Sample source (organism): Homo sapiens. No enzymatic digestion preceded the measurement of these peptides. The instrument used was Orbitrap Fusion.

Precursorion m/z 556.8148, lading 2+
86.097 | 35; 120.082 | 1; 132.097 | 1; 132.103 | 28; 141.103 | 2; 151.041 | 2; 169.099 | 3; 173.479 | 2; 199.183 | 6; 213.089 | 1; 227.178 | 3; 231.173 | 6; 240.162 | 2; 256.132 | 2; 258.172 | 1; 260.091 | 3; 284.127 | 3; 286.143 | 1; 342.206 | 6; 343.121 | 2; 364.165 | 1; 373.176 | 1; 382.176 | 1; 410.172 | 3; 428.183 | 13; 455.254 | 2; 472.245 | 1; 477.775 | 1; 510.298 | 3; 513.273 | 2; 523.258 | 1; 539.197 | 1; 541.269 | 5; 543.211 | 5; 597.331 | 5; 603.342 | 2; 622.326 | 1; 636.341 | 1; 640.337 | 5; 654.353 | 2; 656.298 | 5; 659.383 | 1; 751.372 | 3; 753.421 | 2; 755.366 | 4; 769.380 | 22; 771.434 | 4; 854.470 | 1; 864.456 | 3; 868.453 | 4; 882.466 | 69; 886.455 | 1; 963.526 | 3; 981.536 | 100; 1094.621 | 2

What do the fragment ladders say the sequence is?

From precursor m/z 556.8148 and charge 2+, the neutral mass comes to 1111.615 Da.

Starting from water plus a proton (19.018), the y series reads from the C-terminus:
y1 132.103: +113.085 = L/I
y2 231.173: +99.070 = V
y? 603.342: +372.169 = possibly W + W
y? 771.434: +168.092 = tentatively A + P, order unknown
y? 886.455: +115.021 = D
Mass difference, last y ion to MH+: 226.17 = possibly L/I + L/I

b series read N-terminus first; origin at a proton (1.007):
b2 227.178: +226.171 = possibly L/I + L/I
b3 342.206: +115.028 = D
b5 510.298: +168.092 = tentatively A + P, order unknown
b6 597.331: +87.033 = S
b7 654.353: +57.022 = G
b8 769.380: +115.027 = D
b9 882.466: +113.086 = L/I
b10 981.536: +99.070 = V
Taking water and the last b ion from MH+ leaves 113.08 = L/I

The steps fix [gap 226.171]D[gap 168.092]SGDLVL, where a mass stands for residues that they leave open. L stands for leucine or isoleucine, which have the same mass.

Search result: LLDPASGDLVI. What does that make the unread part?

LL weighs 226.168, for the gap of 226.171.
PA weighs 168.090, for the gap of 168.092.
Peptide mass: 1111.612 Da (calculated).

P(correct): 99%
Peak labels: b10 = 981.536, b9 = 882.466, Imm-L/I = 86.097, y1 = 132.103, b8 = 769.380, PASGD internal = 428.183, b3 = 342.206, a2 = 199.183, y2 = 231.173, PASGDL internal = 541.269, b6 = 597.331, y8 = 771.434, y9-H2O = 868.453, b2 = 227.178, DPA internal = 284.127, b9-H2O = 864.456, PA internal = 169.099, b10-H2O = 963.526, b5 = 510.298, SGD internal = 260.091, b8-H2O = 751.372, PAS internal = 256.132, PA-CO internal = 141.103, y8-H2O = 753.421, b7 = 654.353, y6 = 603.342, SGDL internal = 373.176, a9 = 854.470, b7-H2O = 636.341, DP internal = 213.089, y9 = 886.455, GDL internal = 286.143